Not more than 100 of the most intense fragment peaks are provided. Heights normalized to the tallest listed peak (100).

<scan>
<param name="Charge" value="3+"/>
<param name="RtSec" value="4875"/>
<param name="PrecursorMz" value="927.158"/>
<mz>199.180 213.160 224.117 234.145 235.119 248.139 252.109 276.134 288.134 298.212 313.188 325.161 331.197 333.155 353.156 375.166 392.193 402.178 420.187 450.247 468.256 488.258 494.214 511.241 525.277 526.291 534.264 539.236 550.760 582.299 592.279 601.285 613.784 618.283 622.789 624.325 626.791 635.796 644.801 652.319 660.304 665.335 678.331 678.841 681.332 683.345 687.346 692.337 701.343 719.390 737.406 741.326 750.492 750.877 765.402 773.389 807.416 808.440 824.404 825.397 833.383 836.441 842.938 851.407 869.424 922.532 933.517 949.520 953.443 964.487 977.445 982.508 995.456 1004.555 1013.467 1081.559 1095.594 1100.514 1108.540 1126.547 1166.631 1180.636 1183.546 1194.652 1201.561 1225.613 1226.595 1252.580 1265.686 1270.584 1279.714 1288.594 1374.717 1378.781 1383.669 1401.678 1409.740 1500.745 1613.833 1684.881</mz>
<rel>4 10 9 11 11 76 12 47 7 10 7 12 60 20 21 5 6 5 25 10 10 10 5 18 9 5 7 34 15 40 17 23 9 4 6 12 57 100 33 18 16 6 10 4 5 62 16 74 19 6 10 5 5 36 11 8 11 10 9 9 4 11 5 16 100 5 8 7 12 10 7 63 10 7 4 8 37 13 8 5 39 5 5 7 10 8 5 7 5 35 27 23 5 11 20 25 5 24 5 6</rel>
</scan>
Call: no peptide assigned
Precursor neutral mass: 2778.452 Da

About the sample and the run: The biological material was derived from Escherichia coli. The digest was prepared with trypsin. Fragmentation was carried out by HCD, with Q Exactive as the instrument.